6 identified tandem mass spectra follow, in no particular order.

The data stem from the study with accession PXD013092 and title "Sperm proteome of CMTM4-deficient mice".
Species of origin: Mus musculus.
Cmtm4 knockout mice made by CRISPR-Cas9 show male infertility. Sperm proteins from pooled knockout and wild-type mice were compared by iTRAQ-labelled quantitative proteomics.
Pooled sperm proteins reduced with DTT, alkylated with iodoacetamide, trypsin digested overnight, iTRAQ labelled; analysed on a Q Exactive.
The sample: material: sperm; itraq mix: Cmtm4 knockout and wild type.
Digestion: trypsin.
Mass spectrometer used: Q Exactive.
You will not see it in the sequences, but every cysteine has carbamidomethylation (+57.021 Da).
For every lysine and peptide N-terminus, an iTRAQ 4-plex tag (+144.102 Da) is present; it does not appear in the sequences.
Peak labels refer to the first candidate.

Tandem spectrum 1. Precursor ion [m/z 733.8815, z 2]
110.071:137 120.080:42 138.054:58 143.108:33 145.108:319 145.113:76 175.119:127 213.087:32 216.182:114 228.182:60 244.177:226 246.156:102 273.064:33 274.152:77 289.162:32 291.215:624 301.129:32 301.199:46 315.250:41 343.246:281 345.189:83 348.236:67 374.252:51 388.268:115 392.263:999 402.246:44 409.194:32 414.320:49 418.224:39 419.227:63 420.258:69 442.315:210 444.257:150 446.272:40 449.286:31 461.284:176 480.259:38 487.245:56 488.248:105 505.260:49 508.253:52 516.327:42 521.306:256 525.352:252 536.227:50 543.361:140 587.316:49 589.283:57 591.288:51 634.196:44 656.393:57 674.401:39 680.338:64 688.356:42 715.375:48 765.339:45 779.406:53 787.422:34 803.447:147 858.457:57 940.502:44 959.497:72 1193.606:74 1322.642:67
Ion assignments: 175.119 [y1 +R], 289.162 [y2 +N], 589.283 [y4 +YH], 688.356 [y5 +V], 787.422 [y6 +V], 858.457 [y7 +A], 959.497 [y8 +T], 480.259 [y8^2+], 1193.606 [y10 +AY], 274.152 [b1 +E], 345.189 [b2 +A], 508.253 [b3 +Y], 680.338 [b5 +TA], 779.406 [b6 +V], 409.194 [y3-NH3], 591.288 [b4-H2O], 246.156 [a1], 110.071 [immonium H], 145.108 [intact tag]
Potential peptides:
#1 EAYTAVVYHNR (near certain, 99%)
Cleavages seen: 9 of 10
Protein: Dedicator of cytokinesis protein 7 (Dock7, Q8R1A4)

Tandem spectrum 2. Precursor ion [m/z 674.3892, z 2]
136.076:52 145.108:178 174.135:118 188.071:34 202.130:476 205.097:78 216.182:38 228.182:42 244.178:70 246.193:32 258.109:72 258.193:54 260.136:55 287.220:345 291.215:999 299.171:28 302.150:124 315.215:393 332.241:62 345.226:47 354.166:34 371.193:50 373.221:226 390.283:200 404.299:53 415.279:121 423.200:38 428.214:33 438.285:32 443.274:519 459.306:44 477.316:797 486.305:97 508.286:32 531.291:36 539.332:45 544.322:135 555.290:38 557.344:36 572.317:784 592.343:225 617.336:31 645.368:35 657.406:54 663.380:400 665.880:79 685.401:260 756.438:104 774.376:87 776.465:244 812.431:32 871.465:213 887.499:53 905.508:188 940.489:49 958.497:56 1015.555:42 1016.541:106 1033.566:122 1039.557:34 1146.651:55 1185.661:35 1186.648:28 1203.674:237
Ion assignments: 291.215 [y1 +K], 390.283 [y2 +V], 477.316 [y3 +S], 592.343 [y4 +D], 663.380 [y5 +A], 776.465 [y6 +I], 905.508 [y7 +E], 1033.566 [y8 +Q], 1146.651 [y9 +I], 202.130 [b1 +G], 315.215 [b2 +I], 443.274 [b3 +Q], 572.317 [b4 +E], 685.401 [b5 +I], 756.438 [b6 +A], 871.465 [b7 +D], 958.497 [b8 +S], 459.306 [y3-H2O], 645.368 [y5-H2O], 887.499 [y7-H2O], 1015.555 [y8-H2O], 1016.541 [y8-NH3], 508.286 [y8-H2O^2+], 555.290 [b4-NH3], 940.489 [b8-H2O], 1039.557 [b9-H2O], 174.135 [a1], 287.220 [a2], 415.279 [a3], 544.322 [a4], 657.406 [a5], 665.880 [precursor-NH3^2+], 258.109 [int. QE], 371.193 [int. IQE], 145.108 [intact tag]
Potential peptides:
#1 GIQEIADSVK (near certain, 99%)
Cleavages seen: 9 of 9
Protein: Pyruvate dehydrogenase protein X component, mitochondrial (Pdhx, Q8BKZ9)

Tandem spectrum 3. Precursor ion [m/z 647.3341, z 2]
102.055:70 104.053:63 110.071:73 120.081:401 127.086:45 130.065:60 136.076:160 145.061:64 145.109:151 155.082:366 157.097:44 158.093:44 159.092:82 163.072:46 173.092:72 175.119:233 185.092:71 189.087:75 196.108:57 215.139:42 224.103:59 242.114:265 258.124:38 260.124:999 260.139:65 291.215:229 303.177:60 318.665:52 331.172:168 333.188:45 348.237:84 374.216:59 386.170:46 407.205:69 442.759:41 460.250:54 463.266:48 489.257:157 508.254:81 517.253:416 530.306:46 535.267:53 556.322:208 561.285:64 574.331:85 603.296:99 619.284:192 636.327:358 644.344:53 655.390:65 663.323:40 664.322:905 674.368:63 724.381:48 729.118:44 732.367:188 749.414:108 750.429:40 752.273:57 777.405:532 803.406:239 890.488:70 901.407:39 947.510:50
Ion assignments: 163.072 [y2 +GS], 260.124 [y3 +P], 331.172 [b2 +GE], 517.253 [b3 +W], 664.322 [b4 +F], 777.405 [b5 +L], 890.488 [b6 +L], 947.510 [b7 +G], 145.061 [y2-H2O], 242.114 [y3-H2O], 386.170 [y5-H2O], 303.177 [a2], 489.257 [a3], 636.327 [a4], 749.414 [a5], 127.086 [int. PG-CO], 155.082 [int. PG], 157.097 [int. SP-CO], 185.092 [int. SP], 102.055 [immonium E], 120.081 [immonium F], 159.092 [immonium W], 145.109 [intact tag]
Potential peptides:
#1 GEWFLLGSPGS (near certain, 99%)
Cleavages seen: 8 of 10
Protein: MMS19 nucleotide excision repair protein homolog (Mms19, Q9D071)

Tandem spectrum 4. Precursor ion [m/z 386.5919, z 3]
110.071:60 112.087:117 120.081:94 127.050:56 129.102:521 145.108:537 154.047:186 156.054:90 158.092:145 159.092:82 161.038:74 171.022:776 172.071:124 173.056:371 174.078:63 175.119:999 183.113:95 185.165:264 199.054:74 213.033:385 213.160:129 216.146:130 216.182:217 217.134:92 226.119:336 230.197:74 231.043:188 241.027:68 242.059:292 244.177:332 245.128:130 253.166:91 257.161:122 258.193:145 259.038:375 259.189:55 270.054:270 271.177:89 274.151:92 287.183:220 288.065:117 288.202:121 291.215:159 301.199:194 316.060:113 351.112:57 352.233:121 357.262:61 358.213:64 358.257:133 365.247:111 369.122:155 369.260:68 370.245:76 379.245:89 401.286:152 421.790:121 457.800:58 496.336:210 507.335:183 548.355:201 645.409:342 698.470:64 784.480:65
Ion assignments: 175.119 [y1 +R], 288.202 [y2 +L], 401.286 [y3 +L], 548.355 [y4 +F], 645.409 [y5 +P], 457.800 [y7^2+ +LR], 244.177 [b1 +V], 357.262 [b2 +L], 379.245 [b5^2+ +RPF], 158.092 [y1-NH3], 271.177 [y2-NH3], 784.480 [y6-NH3], 496.336 [b3-NH3], 216.182 [a1], 358.213 [int. PFL], 112.087 [immonium R-NH3], 120.081 [immonium F], 145.108 [intact tag]
Potential peptides:
#1 VLRPFLLR (near certain, 99%)
Cleavages seen: 7 of 7

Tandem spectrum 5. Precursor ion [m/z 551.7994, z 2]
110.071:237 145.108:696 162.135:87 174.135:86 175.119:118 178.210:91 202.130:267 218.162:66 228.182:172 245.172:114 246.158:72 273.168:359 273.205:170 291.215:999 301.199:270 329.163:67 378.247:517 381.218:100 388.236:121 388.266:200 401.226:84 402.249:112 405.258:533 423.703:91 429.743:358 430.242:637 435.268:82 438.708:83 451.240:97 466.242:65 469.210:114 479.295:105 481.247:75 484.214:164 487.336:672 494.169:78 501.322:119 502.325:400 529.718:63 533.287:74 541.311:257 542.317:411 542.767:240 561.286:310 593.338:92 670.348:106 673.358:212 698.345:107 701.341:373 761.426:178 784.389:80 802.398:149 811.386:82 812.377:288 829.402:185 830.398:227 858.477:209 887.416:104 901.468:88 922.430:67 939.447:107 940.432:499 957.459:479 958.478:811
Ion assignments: 291.215 [y1 +K], 405.258 [y2 +N], 542.317 [y3 +H], 673.358 [y4 +M], 802.398 [y5 +E], 901.468 [y6 +V], 451.240 [y6^2+], 202.130 [b1 +G], 301.199 [b2 +V], 430.242 [b3 +E], 561.286 [b4 +M], 698.345 [b5 +H], 812.377 [b6 +N], 388.236 [y2-NH3], 784.389 [y5-H2O], 174.135 [a1], 273.205 [a2], 402.249 [a3], 533.287 [a4], 670.348 [a5], 110.071 [immonium H], 145.108 [intact tag]
Potential peptides:
#1 GVEMHNK (near certain, 99%)
Cleavages seen: 6 of 6
Protein: Hexokinase-2 (Hk2, O08528)

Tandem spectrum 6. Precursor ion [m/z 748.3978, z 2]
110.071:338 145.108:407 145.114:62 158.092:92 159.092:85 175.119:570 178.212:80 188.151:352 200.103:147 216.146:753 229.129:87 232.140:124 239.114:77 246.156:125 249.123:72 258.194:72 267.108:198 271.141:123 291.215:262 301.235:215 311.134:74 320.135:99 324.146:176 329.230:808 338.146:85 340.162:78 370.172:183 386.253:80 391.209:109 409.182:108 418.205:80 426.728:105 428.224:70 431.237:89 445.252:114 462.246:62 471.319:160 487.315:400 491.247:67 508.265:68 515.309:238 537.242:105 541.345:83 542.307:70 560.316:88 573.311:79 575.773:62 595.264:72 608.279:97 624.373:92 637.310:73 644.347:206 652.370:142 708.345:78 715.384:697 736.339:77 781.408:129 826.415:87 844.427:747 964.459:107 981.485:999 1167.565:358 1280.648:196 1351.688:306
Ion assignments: 175.119 [y1 +R], 246.156 [y2 +A], 445.252 [y4 +AQ], 573.311 [y5 +Q], 644.347 [y6 +A], 715.384 [y7 +A], 844.427 [y8 +E], 981.485 [y9 +H], 491.247 [y9^2+], 1167.565 [y10 +W], 1280.648 [y11 +L], 216.146 [b1 +A], 329.230 [b2 +L], 515.309 [b3 +W], 652.370 [b4 +H], 781.408 [b5 +E], 426.728 [b6^2+ +A], 462.246 [b7^2+ +A], 158.092 [y1-NH3], 229.129 [y2-NH3], 428.224 [y4-NH3], 826.415 [y8-H2O], 964.459 [y9-NH3], 575.773 [y10-NH3^2+], 188.151 [a1], 301.235 [a2], 487.315 [a3], 624.373 [a4], 200.103 [int. AQ], 239.114 [int. HE-CO], 267.108 [int. HE], 271.141 [int. AAQ], 320.135 [int. HEA-H2O], 324.146 [int. WH], 338.146 [int. HEA], 409.182 [int. HEAA], 110.071 [immonium H], 159.092 [immonium W], 145.108 [intact tag]
Potential peptides:
#1 ALWHEAAQAQAR (near certain, 99%)
Cleavages seen: 10 of 11